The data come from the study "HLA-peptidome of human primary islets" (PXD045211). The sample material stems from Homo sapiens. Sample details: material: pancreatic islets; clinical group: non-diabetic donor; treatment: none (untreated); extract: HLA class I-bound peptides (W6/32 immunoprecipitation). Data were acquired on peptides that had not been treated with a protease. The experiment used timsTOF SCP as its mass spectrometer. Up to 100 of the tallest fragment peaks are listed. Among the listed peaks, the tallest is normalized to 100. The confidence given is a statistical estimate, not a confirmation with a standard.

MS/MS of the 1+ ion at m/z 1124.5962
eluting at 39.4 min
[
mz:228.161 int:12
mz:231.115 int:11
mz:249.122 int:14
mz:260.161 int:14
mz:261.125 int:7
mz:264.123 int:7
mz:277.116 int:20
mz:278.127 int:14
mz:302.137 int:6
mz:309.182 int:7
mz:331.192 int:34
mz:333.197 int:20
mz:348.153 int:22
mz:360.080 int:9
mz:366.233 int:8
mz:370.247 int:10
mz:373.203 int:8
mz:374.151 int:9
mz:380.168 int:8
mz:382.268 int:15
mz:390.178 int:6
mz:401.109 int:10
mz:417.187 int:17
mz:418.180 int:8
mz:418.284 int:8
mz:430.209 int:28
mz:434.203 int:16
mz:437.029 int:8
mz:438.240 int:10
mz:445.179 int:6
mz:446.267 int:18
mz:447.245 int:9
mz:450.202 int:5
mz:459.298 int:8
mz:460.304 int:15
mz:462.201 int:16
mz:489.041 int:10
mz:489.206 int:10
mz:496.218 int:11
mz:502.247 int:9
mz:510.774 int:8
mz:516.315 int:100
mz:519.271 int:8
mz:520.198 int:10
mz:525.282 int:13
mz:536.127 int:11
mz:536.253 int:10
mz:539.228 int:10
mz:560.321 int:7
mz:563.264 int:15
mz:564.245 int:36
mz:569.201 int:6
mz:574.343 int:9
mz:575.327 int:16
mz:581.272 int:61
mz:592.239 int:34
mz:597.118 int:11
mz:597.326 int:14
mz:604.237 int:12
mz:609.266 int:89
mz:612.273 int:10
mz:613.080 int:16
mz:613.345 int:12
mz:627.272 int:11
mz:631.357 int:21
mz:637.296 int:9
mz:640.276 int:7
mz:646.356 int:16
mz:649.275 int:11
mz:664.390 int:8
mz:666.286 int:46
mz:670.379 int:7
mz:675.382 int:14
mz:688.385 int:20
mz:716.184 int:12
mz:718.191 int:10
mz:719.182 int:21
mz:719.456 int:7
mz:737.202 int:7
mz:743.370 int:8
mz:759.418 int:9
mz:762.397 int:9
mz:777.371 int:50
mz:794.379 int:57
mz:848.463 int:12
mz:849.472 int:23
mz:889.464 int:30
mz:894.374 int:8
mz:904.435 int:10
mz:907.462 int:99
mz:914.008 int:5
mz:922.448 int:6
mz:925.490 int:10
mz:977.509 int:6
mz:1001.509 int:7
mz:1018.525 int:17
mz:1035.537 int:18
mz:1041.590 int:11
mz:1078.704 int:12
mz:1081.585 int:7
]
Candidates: {"FEANFGKIQA": "near certain"}
Chemical formula: C52H77N13O15; Calculated mass: 1123.5662 Da; Share of listed intensity explained: 49%; Bond coverage: 9 of 9; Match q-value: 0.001; Protein: Transcription termination factor 2, mitochondrial (MTERF2, Q49AM1); Protein's organism: Homo sapiens; Precursor neutral mass: 1123.589 Da
Interpreted peaks:
mz,ion
249.122,a2
277.116,b2
331.192,y3
333.197,internal FGK
348.153,b3
370.247,internal KIQ
390.178,internal ANFG
434.203,a4
459.298,y4
462.201,b4
516.315,y5
581.272,a5
592.239,b5-NH3
609.266,b5
646.356,y6-NH3
649.275,b6-NH3
666.286,b6
777.371,b7-NH3
794.379,b7
848.463,y8
889.464,b8-H2O
907.462,b8
977.509,y9
1018.525,b9-NH3
1035.537,b9